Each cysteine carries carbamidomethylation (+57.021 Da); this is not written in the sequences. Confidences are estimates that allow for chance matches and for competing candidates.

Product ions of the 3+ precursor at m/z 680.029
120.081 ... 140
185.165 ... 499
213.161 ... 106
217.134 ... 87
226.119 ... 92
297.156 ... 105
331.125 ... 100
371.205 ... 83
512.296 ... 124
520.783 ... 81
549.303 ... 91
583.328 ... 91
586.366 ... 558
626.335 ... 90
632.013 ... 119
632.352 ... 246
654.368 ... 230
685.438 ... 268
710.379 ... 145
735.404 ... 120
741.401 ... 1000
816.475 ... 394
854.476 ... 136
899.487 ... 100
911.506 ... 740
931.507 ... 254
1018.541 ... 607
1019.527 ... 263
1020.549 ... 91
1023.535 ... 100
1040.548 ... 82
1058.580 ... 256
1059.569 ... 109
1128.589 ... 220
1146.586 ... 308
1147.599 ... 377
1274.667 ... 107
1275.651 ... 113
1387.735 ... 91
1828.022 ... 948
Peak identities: 120.081 is imm F | 297.156 is int PQA | 371.205 is y7^2 | 512.296 is y4 | 520.783 is y10-H2O^2 | 583.328 is y5 | 632.013 is y18^3 | 632.352 is y18^3 M+1 | 654.368 is y6 | 741.401 is y7 | 854.476 is y8 | 911.506 is y9 | 1058.580 is y10 | 1274.667 is y12 | 1387.735 is y13
Top hit: SGPPQALLDTFGISAAHVTR
Match confidence: strong
Other possibilities: none
Mods: none | Formula: C90H144N26O28 | Intensity explained: 37% | Source protein: transketolase (LOC113499721, A0A7E5W6G7) | Neutral mass: 2037.065 Da

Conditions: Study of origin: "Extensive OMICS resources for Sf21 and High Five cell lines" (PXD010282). The study's record names Spodoptera frugiperda and Trichoplusia ni. Recorded for this sample: strain: High Five; material: cells; extract: tryptic peptides, high pH reversed-phase prefractionated; method: MaxQuant Andromeda peak list, HCD FTMS. Digestion was done with trypsin. Fragment peaks have been charge-reduced to 1+ wherever their charge could be determined.